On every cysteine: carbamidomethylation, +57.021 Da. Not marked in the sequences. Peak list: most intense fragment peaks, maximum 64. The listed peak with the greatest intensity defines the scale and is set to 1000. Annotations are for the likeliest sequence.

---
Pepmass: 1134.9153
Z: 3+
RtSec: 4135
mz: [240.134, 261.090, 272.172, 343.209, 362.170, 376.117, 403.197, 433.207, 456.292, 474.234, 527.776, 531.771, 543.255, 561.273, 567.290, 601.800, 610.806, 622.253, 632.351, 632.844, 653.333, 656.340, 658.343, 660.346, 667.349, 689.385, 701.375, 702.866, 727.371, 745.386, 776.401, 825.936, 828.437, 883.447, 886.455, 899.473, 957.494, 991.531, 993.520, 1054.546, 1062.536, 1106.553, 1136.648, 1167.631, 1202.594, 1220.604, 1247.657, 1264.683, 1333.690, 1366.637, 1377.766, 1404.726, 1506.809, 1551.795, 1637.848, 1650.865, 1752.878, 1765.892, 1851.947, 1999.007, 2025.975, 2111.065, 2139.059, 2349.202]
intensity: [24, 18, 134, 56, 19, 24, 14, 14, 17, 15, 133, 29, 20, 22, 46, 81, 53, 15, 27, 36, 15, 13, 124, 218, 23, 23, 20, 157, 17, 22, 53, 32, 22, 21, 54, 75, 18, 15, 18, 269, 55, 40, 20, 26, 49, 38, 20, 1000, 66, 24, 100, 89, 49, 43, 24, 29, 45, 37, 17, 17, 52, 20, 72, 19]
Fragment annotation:
1264.683: y12
1054.546: y10
660.346: b5
702.866: b13++
272.172: y2
527.776: y10++
658.343: b12-H2O++
1377.766: y13
1404.726: b13
601.800: b11-H2O++
899.473: b8
2139.059: b19
1333.690: b12
343.209: y3
1062.536: b9
886.455: y8
610.806: b11++
776.401: b14++
2025.975: b18
1202.594: b11-H2O
1506.809: y14
567.290: b10++
1752.878: y16
1551.795: b14
1220.604: b11
1765.892: b16
632.844: y12++
825.936: b15++
1650.865: b15
531.771: b9++
632.351: a5
1167.631: y11
240.134: int. PAA
1637.848: y15
376.117: int. DME
667.349: b12++
689.385: y13++
561.273: b4
828.437: b7
883.447: b16++
2111.065: a19
701.375: y6
1247.657: y12-NH3
2349.202: b21
362.170: int. FVD
957.494: y9
261.090: int. ME
456.292: y4
1851.947: y17
1999.007: y18
474.234: int. PAAYA
403.197: int. PAAY
433.207: int. AFVD
Proposed sequence: REQFVPAAYASLAFVDMEIPLPAGQNMLAPR (0.99)
Modifications: none
Elemental formula: C154H240N40O43S2
Monoisotopic mass: 3401.7264 Da
Precursor error: -0.7 ppm
Matched intensity: 94%
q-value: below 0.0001

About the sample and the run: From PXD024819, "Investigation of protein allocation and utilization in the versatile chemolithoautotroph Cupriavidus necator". This sample is of Cupriavidus necator H16 origin. Conditions of this sample: strain: H16 (DSM 428); genome: GCA_000009285.2; material: whole cells; setting: chemostat steady state; medium: minimal medium, ammonium limitation (fructose carbon source); dilution rate: 0.20 per hour. Cleavage enzyme: trypsin. The fragmentation method was HCD, and the measurements were made on Q Exactive HF.